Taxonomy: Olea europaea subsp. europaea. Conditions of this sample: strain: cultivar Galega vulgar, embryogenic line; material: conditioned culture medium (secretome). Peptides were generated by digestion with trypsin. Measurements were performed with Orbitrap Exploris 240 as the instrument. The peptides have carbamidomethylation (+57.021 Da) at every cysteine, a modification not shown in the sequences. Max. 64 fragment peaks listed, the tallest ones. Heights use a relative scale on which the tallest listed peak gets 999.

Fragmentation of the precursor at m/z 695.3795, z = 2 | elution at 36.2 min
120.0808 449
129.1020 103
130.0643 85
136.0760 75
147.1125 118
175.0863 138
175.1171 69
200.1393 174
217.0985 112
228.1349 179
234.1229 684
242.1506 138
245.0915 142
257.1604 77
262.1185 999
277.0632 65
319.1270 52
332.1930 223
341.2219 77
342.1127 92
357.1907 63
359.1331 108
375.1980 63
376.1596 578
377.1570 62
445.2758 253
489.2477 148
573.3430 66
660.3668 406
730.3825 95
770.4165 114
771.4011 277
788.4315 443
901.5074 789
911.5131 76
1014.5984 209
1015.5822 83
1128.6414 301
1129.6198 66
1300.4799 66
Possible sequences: {"NFNIIQSQLGQK": "confident, 99%"}
Mods: none
Mass error: +2.3 ppm
Matched intensity: 85%
Protein match: Transferase, transferring glycosyl groups (OLEA9_A002750, A0A8S0U924)
Taxon: Olea europaea
Measured neutral mass: 1388.744 Da
Peak annotations: b2 262.1185, y8 901.5074, a2 234.1229, b3 376.1596, imm F 120.0808, y7 788.4315, y6 660.3668, y10 1128.6414, y7-NH3 771.4011, y4 445.2758, y3 332.1930, y9 1014.5984, int(NI) 228.1349, int(NI-CO) 200.1393, b4 489.2477, b2-NH3 245.0915, int(IQ) 242.1506, y1 147.1125, y7-H2O 770.4165, b3-NH3 359.1331, y1-H2O 129.1020, b6 730.3825, y2-H2O 257.1604, y5 573.3430